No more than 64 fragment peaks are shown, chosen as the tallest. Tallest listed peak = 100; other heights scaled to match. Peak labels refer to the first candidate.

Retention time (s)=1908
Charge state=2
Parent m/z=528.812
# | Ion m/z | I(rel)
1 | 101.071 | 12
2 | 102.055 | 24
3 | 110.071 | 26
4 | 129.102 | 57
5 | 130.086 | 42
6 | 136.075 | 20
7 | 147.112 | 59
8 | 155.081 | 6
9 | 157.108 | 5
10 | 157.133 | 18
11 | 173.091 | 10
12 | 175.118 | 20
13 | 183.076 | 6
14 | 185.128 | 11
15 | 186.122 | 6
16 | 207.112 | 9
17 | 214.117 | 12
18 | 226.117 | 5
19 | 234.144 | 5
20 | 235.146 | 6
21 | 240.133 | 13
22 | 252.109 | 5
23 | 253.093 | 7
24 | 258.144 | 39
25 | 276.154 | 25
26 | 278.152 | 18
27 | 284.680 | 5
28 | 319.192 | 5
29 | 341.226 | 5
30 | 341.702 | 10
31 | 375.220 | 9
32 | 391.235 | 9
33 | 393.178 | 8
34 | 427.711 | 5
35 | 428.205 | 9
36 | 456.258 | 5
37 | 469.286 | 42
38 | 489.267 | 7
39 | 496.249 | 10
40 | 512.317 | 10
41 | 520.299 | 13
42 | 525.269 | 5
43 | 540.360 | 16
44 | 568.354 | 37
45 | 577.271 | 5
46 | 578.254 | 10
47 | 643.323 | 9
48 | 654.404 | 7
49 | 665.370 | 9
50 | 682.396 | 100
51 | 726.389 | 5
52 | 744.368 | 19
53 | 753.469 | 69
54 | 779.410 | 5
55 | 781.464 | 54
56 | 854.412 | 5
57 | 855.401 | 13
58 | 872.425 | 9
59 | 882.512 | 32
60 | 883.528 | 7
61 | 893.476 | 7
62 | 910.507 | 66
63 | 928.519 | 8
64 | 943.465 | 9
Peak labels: 682.396 = b6+, 753.469 = a7+, 910.507 = b8+, 147.112 = y1+, 129.102 = y1-H2O+, 781.464 = b7+, 469.286 = b4+, 130.086 = y1-NH3+, 258.144 = y2-H2O+, 568.354 = b5+, 882.512 = a8+, 276.154 = y2+, 102.055 = immonium E, 157.133 = internal LA-CO, 540.360 = a5+, 520.299 = p-NH3++, 214.117 = internal VN, 101.071 = immonium Q, 185.128 = internal LA, 341.702 = b6++, 665.370 = b6-NH3+, 375.220 = y3+, 391.235 = b7++, 654.404 = a6+, 489.267 = y4+, 893.476 = b8-NH3+, 235.146 = b4++, 186.122 = internal VN-CO, 341.226 = b3+, 284.680 = b5++
What it could be:
- RLAQVNVEK	firm
Modifications: none; Chemical formula: C45H81N15O14; Bond coverage: 6 of 8; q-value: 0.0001

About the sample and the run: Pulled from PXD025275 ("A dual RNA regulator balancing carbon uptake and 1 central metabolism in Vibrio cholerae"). The sample was sourced from Vibrio cholerae O1 biovar El Tor str. N16961. Co-immunoprecipitation proteomics to identify proteins binding the small protein VcdP in Vibrio cholerae. Wild-type cells carrying an empty vector control or a SPA-tagged VcdP over-expression plasmid were pulled down with anti-FLAG antibody, in three replicates each. Experimental condition: material: cell lysate immunoprecipitate; genotype: wild type with SPA-tagged vcdP over-expression plasmid; treatment: anti-FLAG pull-down; medium: LB; time: mid-log phase. The peptides come from proteins digested with trypsin. Instrument: Q Exactive Plus, HCD.